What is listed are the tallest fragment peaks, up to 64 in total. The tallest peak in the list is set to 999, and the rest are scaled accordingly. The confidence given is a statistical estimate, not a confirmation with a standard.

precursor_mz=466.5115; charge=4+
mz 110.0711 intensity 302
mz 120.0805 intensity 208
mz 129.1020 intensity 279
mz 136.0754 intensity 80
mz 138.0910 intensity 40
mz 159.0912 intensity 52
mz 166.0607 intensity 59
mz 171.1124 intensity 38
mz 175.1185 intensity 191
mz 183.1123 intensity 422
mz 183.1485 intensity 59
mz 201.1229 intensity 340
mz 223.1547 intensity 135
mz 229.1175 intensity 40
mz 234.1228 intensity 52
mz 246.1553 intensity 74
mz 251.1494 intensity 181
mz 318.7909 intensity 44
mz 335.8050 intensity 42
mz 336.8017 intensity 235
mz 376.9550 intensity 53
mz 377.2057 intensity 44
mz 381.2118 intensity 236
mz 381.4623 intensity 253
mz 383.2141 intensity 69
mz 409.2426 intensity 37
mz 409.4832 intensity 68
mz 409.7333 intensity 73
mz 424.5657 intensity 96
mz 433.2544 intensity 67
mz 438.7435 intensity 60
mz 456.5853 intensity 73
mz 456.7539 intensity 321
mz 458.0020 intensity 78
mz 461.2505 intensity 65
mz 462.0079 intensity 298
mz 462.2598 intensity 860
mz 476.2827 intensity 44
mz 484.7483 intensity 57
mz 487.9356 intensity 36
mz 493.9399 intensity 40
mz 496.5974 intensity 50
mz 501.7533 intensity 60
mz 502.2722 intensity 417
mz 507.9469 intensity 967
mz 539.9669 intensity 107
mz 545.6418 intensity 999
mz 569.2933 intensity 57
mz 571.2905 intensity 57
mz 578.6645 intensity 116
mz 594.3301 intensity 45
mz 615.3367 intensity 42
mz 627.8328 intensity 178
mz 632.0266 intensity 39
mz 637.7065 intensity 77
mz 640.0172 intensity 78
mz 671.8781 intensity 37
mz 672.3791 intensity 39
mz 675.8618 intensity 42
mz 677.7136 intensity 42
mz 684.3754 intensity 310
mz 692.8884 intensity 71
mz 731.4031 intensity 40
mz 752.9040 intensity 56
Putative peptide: EVLHLLRYRNWHAR
Conf.: 99%
Alternative assignments: none close
Modifications: none
Matched intensity: 66%
From protein: Calsyntenin-1 (CLSTN1, O94985)
Organism: Homo sapiens
Residues whose order the peaks leave open: L6-R7, Y8-N10
Fragment annotation: 545.6418 is y12 3+ | 507.9469 is y11 3+ | 462.2598 is y10 3+ | 201.1229 is a2 | 684.3754 is y10-NH3 2+ | 110.0711 is immonium H | 462.0079 is parent-H2O 4+ | 381.4623 is y11 4+ iso1 | 381.2118 is y11 4+ | 175.1185 is y1 | 251.1494 is internal LH | 627.8328 is y9-NH3 2+ | 223.1547 is internal LH-CO | 578.6645 is y13 3+ | 539.9669 is b12 3+ | 424.5657 is y9 3+ | 136.0754 is immonium Y | 246.1553 is y2 | 409.7333 is y12 4+ iso1 | 692.8884 is y10 2+ | 383.2141 is y3 | 409.4832 is y12 4+ | 433.2544 is internal LRY | 461.2505 is b4-H2O | 501.7533 is y7 2+ | 571.2905 is y8-NH3 2+ | 569.2933 is y4 | 752.9040 is y11-NH3 2+ | 159.0912 is immonium W | 229.1175 is b2

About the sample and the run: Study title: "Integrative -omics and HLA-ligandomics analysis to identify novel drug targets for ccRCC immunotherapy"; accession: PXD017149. Biological source: Homo sapiens. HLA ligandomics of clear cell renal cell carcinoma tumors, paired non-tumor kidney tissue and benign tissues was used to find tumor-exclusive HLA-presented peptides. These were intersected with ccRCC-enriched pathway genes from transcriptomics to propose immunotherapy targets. Experimental condition: material: tumor tissue; clinical group: clear cell renal cell carcinoma; extract: HLA class II peptides (Tü39 and L243 immunoprecipitation). Enzyme field: none; sample not digested. The fragmentation method was HCD, and the measurements were made on LTQ Orbitrap.